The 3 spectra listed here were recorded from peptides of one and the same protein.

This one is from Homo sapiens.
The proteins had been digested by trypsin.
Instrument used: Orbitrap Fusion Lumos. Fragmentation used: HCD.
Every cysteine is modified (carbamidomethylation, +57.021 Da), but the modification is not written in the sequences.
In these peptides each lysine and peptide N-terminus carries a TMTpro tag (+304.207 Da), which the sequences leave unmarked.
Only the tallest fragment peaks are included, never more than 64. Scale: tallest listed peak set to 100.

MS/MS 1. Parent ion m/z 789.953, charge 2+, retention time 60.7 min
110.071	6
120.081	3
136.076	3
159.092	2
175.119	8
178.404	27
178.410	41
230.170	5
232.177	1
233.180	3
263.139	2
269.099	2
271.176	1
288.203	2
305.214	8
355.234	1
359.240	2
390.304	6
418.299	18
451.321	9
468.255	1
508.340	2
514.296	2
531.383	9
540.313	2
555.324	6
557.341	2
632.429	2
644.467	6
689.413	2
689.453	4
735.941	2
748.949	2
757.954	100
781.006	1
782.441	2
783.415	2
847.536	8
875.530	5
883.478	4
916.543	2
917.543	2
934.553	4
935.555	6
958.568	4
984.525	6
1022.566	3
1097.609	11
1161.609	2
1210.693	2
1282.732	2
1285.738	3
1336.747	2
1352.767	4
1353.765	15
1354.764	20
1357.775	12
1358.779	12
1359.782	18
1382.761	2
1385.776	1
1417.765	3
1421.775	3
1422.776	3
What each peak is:
y1 175.119
y2 288.203
y3 359.240
y5 557.341
y10 1161.609
b1 418.299
b2 531.383
b3 632.429
b4 689.453
b5 875.530
b6 1022.566
y2-NH3 271.176
y5-NH3 540.313
y8-CH4SO 883.478
y9-CH4SO 984.525
y10-CH4SO 1097.609
b6-CH4SO 958.568
a1 390.304
a5 847.536
prec-CH4SO^2 757.954
Imm-W 159.092
intact tag 305.214
Proposed sequence: LLTGWM[+15.9949]PTAIR
Match probability: 0.99
Other contenders: nothing close

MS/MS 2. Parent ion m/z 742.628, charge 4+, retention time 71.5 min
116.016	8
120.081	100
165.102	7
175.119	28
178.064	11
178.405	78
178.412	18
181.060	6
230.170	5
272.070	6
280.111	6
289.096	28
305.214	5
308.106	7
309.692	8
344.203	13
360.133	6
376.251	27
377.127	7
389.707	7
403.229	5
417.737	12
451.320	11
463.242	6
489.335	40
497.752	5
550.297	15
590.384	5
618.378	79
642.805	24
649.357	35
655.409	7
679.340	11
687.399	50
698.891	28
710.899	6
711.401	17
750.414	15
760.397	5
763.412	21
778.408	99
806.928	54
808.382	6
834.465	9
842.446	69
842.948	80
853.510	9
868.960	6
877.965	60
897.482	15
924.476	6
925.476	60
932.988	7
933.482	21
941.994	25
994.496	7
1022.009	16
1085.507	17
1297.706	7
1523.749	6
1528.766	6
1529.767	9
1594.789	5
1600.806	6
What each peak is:
y1 175.119
y3 403.229
y4 550.297
y5 679.340
y6 808.382
y8 1297.706
y8^2 649.357
y9^2 698.891
y10^2 763.412
y11^2 806.928
y12^2 842.446
y13^2 877.965
y14^2 941.994
y15^2 1022.009
b1 376.251
b2 489.335
b3 618.378
b4 778.408
b5 925.476
b6 1085.507
y13-H2O^2 868.960
y14-H2O^2 932.988
y14-NH3^2 933.482
b4-H2O 760.397
a3 590.384
a4 750.414
a5 897.482
internal CF-CO 280.111
internal CQ 289.096
internal CF 308.106
internal CQA 360.133
Imm-F 120.081
intact tag 305.214
y12^2 isotope 842.948
Proposed sequence: ALECFCQAASEVGKEEFLDR
Match probability: 0.99
Other contenders: nothing close

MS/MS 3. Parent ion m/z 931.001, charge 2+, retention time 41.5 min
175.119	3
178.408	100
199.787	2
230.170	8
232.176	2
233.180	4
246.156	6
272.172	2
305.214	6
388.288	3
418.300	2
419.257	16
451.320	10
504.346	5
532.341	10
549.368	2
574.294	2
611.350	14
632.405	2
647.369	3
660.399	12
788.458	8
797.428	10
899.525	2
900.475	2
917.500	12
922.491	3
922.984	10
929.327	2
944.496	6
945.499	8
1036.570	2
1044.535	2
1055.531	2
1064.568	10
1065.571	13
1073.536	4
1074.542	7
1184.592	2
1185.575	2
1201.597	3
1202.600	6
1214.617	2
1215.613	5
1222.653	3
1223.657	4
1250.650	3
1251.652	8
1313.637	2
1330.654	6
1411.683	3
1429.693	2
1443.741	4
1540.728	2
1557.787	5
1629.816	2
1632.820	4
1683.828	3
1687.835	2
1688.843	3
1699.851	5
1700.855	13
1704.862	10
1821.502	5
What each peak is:
y1 451.320
y2 611.350
y3 797.428
y4 944.496
y5 1073.536
y6 1201.597
b1 419.257
b2 532.341
b3 660.399
b4 788.458
b5 917.500
b6 1064.568
b7 1250.650
y5-H2O 1055.531
b5-NH3 900.475
a2 504.346
a3 632.405
a6 1036.570
a7 1222.653
prec-NH3^2 922.491
intact tag 305.214
b6 isotope 1065.571
a7 isotope 1223.657
Proposed sequence: NLQQEFWCK
Match probability: 0.99
Other contenders: nothing close

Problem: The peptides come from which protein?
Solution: Nuclear pore complex protein Nup160 (NUP160, Q12769).

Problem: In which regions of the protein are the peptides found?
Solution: LLTGWMPTAIR (266-276), NLQQEFWCK (522-530), ALECFCQAASEVGKEEFLDR (926-945).

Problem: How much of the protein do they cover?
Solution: 40 of 1436 residues covered (3%).